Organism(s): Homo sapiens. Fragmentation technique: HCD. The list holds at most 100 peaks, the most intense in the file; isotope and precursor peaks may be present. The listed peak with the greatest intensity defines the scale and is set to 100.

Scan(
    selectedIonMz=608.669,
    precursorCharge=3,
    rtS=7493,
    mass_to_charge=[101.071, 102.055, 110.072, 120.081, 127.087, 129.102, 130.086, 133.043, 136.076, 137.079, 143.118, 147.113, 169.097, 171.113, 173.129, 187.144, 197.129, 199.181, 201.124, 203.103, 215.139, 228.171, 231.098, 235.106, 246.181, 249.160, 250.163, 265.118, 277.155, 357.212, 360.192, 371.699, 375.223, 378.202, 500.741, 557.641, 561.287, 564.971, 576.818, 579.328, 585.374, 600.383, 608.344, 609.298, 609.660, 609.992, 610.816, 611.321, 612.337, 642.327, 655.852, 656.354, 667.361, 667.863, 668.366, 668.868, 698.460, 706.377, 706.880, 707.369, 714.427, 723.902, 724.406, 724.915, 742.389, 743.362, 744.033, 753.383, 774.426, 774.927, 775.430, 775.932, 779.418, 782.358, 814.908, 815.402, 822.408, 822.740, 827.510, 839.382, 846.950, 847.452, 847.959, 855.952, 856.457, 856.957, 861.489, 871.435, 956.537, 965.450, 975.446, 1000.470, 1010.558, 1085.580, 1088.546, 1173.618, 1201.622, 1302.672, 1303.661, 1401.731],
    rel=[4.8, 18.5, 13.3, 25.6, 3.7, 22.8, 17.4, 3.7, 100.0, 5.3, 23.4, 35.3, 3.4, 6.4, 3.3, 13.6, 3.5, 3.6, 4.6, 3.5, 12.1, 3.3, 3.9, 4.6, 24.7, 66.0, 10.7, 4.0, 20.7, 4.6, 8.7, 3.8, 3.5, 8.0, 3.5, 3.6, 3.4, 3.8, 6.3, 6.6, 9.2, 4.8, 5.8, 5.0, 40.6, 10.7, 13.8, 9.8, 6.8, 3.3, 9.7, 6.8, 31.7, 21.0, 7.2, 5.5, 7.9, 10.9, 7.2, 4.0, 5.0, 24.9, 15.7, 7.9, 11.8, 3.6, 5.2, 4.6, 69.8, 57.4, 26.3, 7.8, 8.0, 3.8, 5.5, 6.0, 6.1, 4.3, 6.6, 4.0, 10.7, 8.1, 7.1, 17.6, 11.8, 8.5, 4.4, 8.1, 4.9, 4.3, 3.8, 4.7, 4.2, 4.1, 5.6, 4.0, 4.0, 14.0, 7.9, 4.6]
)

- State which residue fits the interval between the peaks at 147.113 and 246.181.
  A difference of 99.068 is observed; it matches valine (V), residue mass 99.068.

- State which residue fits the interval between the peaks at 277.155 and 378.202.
  The interval measures 101.047 and matches threonine (T), residue mass 101.048.

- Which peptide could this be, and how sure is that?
  1. LYTLIVRPDNTYEVK [confident, 99%]

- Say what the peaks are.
  136.08 (Imm-Y), 774.43 (y13²⁺), 249.16 (a2), 774.93 (y13²⁺+i), 147.11 (y1), 667.36 (y11²⁺), 775.43 (y13²⁺+2i), 723.90 (y12²⁺), 246.18 (y2), 129.10 (y1-H2O), 667.86 (y11²⁺+i), 277.16 (b2), 102.06 (Imm-E), 855.95 (y14²⁺), 130.09 (y1-NH3), 724.41 (y12²⁺+i), 610.82 (y10²⁺), 187.14 (internal TL-CO), 215.14 (internal TL), 856.46 (y14²⁺+i), 846.95 (y14-H2O²⁺), 250.16 (a2+i), 611.32 (y10²⁺+i), 360.19 (b3-H2O), 856.96 (y14²⁺+2i), 847.45 (y14-H2O²⁺+i), 378.20 (b3), 775.93 (y13²⁺+3i), 668.37 (y11²⁺+2i), 847.96 (y14-H2O²⁺+2i), 668.87 (y11²⁺+3i), 137.08 (Imm-Y+i), 357.21 (y3-H2O), 753.38 (y6), 965.45 (y8), 265.12 (internal YT), 375.22 (y3), 197.13 (internal TL-H2O), 561.29 (y9²⁺), 228.17 (y2-H2O)

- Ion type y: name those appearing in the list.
  y1, y2, y3, y6, y8, y9, y10, y11, y12, y13 and y14.

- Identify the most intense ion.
  That's Imm-Y at m/z 136.076, in other words the immonium ion of tyrosine.

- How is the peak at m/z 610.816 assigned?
  For m/z 610.816, the assignment is y10²⁺: the last 10 residues (VRPDNTYEVK), charge 2+.

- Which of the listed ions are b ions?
  b2 and b3.